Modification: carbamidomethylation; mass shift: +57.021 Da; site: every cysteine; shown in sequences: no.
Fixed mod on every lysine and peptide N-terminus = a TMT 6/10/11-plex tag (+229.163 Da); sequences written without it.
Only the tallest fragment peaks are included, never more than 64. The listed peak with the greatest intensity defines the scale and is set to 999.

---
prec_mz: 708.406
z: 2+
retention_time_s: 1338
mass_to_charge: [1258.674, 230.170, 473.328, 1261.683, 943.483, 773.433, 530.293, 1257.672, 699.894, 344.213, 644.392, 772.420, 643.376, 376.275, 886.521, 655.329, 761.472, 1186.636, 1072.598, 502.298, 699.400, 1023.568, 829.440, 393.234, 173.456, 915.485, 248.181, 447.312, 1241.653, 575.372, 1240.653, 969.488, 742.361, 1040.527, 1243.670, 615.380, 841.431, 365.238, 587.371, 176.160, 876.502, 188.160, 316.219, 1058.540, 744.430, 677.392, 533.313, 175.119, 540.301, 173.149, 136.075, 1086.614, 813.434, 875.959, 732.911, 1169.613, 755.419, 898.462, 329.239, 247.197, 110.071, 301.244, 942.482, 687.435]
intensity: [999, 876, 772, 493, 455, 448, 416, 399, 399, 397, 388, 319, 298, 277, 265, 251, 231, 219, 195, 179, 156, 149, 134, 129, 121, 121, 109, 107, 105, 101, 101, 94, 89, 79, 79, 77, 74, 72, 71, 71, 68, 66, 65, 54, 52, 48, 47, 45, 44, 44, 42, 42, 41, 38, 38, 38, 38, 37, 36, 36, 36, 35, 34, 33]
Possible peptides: {"NWIEGNPK": "99%"}
Elemental formula: C59[13C]8H104N14[15N]2O17
Monoisotopic mass: 1414.7974 Da
Share of listed intensity explained: 57%
Protein match: Antiviral innate immune response receptor RIG-I (RIGI, O95786)
Residues: 645-652
Protein's organism: Homo sapiens
Measured neutral mass: 1414.797 Da
Residues whose order the peaks leave open: none
Peak labels: 230.170 = intact tag; 316.219 = a1; 344.213 = b1; 376.275 = y1; 473.328 = y2; 502.298 = a2; 530.293 = b2; 587.371 = y3; 615.380 = a3; 643.376 = b3; 644.392 = y4; 699.400 = p-H2O++; 699.894 = p-NH3++; 755.419 = y5-H2O; 772.420 = b4; 773.433 = y5; 829.440 = b5; 886.521 = y6; 915.485 = a6; 943.483 = b6; 1040.527 = b7; 1072.598 = y7

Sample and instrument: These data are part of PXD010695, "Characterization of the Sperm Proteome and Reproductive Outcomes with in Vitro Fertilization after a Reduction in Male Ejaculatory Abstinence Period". Origin (species): Homo sapiens. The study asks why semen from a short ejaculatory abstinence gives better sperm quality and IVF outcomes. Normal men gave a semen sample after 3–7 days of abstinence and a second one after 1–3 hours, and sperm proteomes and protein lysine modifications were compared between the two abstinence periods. Experimental condition: material: sperm from semen; clinical group: normal. Cleaved with trypsin. For these measurements the instrument was Orbitrap Fusion and fragmentation was done by HCD.